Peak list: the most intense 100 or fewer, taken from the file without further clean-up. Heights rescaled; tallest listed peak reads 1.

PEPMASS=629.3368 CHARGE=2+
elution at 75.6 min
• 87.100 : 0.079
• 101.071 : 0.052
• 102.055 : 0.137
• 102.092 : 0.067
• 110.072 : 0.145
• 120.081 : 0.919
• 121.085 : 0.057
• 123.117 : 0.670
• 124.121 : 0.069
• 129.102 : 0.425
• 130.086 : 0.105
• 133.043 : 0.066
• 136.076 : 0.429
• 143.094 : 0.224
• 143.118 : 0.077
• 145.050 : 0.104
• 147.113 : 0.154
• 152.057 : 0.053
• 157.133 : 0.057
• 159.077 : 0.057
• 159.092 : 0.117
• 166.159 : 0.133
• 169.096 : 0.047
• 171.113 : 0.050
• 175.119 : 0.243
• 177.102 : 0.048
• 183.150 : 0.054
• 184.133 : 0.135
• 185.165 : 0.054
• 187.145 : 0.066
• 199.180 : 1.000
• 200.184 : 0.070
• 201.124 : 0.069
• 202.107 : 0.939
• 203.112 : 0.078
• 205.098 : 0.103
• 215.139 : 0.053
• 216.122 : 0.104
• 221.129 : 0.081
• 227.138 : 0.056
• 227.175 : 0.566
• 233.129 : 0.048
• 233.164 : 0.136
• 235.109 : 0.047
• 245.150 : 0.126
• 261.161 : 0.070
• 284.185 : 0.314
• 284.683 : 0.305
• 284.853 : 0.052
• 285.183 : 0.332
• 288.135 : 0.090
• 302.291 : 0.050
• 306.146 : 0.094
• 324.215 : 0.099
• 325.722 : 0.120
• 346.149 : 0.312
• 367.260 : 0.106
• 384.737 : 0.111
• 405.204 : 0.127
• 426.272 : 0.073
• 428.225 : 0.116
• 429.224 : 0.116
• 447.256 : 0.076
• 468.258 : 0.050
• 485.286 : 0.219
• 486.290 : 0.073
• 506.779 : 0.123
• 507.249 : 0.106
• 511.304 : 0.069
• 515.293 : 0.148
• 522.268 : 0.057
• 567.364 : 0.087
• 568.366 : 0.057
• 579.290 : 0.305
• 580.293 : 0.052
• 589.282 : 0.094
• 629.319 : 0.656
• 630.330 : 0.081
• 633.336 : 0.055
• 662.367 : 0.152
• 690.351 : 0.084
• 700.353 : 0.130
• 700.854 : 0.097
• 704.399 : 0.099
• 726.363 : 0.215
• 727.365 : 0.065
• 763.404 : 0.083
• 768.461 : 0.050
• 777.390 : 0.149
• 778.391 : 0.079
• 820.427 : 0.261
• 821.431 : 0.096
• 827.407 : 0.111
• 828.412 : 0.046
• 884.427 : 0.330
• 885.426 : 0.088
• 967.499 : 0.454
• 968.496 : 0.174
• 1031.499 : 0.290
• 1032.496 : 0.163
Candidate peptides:
#1 LLFGTFGSLM[Oxidation]R, 0.99
Calculated monoisotopic mass: 1256.6587 Da
Backbone bonds with an ion: 7 of 10
Precursor neutral mass: 1256.659 Da
Interpreted peaks: 199.180 [a2] | 120.081 [immonium F] | 227.175 [b2] | 967.499 [y9-64] | 884.427 [y8] | 579.290 [y5] | 1031.499 [y9] | 820.427 [y8-64] | 175.119 [y1] | 726.363 [y6] | 968.496 [y9-64 isotope] | 1032.496 [y9 isotope] | 515.293 [y5-64] | 405.204 [y7-18^2] | 827.407 [y7] | 507.249 [y9-18^2] | 821.431 [y8-64 isotope] | 306.146 [int(FGT)] | 288.135 [int(FGT-18)] | 885.426 [y8 isotope] | 763.404 [y7-64] | 200.184 [a2 isotope] | 727.365 [y6 isotope] | 121.085 [immonium F isotope] | 522.268 [y4] | 580.293 [y5 isotope] | 828.412 [y7 isotope]

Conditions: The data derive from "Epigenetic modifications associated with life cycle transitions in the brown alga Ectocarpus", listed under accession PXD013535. The specimen is from Ectocarpus siliculosus. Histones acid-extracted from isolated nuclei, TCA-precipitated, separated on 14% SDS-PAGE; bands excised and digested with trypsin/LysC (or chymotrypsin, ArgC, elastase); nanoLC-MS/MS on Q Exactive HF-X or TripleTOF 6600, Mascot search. Conditions of this sample: strain: Ec32; material: histones from isolated nuclei; extract: acid-extracted histones, SDS-PAGE gel band, protease digest. Digestion: trypsin. Spectra from Q Exactive HF-X, fragmentation method HCD.